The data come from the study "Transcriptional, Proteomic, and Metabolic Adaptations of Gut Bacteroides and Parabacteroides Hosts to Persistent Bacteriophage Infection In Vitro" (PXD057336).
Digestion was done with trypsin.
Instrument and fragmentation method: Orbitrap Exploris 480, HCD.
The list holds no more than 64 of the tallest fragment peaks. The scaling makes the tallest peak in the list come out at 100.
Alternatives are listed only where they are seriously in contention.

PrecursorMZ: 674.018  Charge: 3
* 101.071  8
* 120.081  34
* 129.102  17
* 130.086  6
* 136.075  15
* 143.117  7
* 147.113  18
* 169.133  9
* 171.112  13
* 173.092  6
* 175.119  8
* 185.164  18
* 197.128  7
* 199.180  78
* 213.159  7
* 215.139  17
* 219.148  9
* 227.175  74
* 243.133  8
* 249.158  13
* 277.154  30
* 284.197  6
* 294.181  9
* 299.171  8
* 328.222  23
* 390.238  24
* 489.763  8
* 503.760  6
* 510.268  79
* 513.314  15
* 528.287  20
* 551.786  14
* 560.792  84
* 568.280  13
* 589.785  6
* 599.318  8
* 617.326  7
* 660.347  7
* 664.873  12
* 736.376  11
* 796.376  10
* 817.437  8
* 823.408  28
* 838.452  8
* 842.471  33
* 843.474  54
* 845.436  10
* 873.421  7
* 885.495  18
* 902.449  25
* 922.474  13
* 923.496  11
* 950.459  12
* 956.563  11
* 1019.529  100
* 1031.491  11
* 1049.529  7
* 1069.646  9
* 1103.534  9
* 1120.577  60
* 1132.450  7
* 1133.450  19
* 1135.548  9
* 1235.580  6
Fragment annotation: 175.119 y(1); 528.287 y(5); 885.495 y(8); 796.376 b(6); 503.760 b(8)^2; 1135.548 b(9); 568.280 b(9)^2; 120.081 immonium F
Best match: MEIERHPLEPFLPANAR
Est. probability: 0.90
Elemental formula: C90H142N26O25S; Calculated mass: 2019.0360 Da; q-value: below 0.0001; Observed mass: 2019.032 Da; Residues whose order the peaks leave open: M1-H6, P7-L8, P10-L12, P13-A16
Probably mixed in: IGFEGGQM[Oxidation]PIQR [z=2] - 171.112 b(2); 513.314 y(4); 660.347 y(5); 902.449 y(8); 1031.491 y(9); 1235.580 y(11)